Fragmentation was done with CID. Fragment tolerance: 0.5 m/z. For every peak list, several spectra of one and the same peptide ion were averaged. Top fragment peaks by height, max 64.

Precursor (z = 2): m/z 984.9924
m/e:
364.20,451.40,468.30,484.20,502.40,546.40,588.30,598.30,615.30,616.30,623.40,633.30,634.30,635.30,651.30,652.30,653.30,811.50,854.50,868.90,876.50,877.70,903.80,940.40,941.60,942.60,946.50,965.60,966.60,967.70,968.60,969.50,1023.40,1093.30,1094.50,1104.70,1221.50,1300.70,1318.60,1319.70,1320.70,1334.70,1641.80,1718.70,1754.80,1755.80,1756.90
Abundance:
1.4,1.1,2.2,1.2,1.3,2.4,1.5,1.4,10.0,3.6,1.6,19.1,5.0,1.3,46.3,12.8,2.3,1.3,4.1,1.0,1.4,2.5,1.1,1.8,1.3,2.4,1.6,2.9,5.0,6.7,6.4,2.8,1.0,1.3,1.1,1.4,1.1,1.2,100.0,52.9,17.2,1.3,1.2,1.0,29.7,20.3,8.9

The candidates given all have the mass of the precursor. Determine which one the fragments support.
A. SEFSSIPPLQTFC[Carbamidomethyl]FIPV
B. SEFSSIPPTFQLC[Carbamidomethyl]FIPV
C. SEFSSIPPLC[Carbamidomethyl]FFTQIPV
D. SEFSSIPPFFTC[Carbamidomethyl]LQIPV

SEFSSIPPTFQLC[Carbamidomethyl]FIPV, labeled B.

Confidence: 0.99
Interpreted peaks: b6-H2O = 633.30 | b6-H2O M+1 = 634.30 | b6 = 651.30 | b6 M+1 = 652.30 | y11 = 1318.60 | y11 M+1 = 1319.70 | b15 = 1754.80 | b15 M+1 = 1755.80